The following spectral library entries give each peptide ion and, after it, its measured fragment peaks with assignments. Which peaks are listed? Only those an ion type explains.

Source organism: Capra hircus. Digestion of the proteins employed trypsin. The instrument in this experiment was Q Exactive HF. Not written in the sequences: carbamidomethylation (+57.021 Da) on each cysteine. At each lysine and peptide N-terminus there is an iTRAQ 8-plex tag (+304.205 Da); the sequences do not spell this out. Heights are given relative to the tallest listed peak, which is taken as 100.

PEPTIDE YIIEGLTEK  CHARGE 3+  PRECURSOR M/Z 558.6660
	102.055 [22] [immonium E]
	136.075 [9] [immonium Y]
	187.144 [3] [internal LT-CO]
	197.129 [4] [internal LT-H2O]
	215.139 [5] [internal LT]
	243.134 [4] [internal IE]
	300.155 [4] [internal IEG]
	305.208 [15] [intact tag]
	341.205 [2] [y3++]
	440.278 [17] [a1]
	451.314 [46] [y1]
	468.271 [100] [b1]
	553.356 [11] [a2]
	562.345 [8] [y2-H2O]
	580.357 [20] [y2]
	581.356 [86] [b2]
	666.449 [4] [a3]
	681.404 [20] [y3]
	694.440 [21] [b3]
	823.482 [8] [b4]
	851.503 [3] [y5]
	880.502 [22] [b5]
Reliability: 99%

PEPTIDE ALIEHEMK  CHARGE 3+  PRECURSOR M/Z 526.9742
	102.055 [10] [immonium E]
	110.071 [100] [immonium H]
	239.114 [5] [internal EH-CO]
	249.099 [8] [internal EH-H2O]
	267.109 [13] [internal EH]
	305.209 [5] [intact tag]
	348.251 [3] [a1]
	376.246 [47] [b1]
	378.142 [2] [internal EHE-H2O]
	396.153 [2] [internal EHE]
	424.732 [4] [y4++]
	434.762 [8] [b5++]
	451.315 [13] [y1]
	461.336 [9] [a2]
	489.330 [47] [b2]
	499.285 [3] [b6++]
	574.421 [5] [a3]
	582.356 [14] [y2]
	602.415 [20] [b3]
	693.383 [4] [y3-H2O]
	703.464 [4] [a4]
	711.398 [9] [y3]
	731.457 [30] [b4]
	848.456 [2] [y4]
	868.519 [1] [b5]
Reliability: 99%

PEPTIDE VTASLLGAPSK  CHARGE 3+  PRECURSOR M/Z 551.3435
	155.082 [17] [internal TA-H2O]
	157.097 [17] [internal PS-CO]
	171.113 [14] [internal LG]
	173.092 [9] [internal TA]
	185.092 [12] [internal PS]
	305.209 [27] [intact tag]
	318.203 [58] [y3++]
	404.278 [80] [b1]
	451.314 [64] [y1]
	487.317 [13] [b2-H2O]
	505.323 [19] [b2]
	538.345 [68] [y2]
	558.352 [10] [b3-H2O]
	576.362 [33] [b3]
	635.398 [94] [y3]
	645.383 [100] [b4-H2O]
	663.394 [96] [b4]
	746.431 [21] [y5-NH3]
	748.482 [16] [a5]
	758.468 [43] [b5-H2O]
	763.457 [20] [y5]
	776.479 [65] [b5]
	946.582 [13] [b7]
Reliability: 99%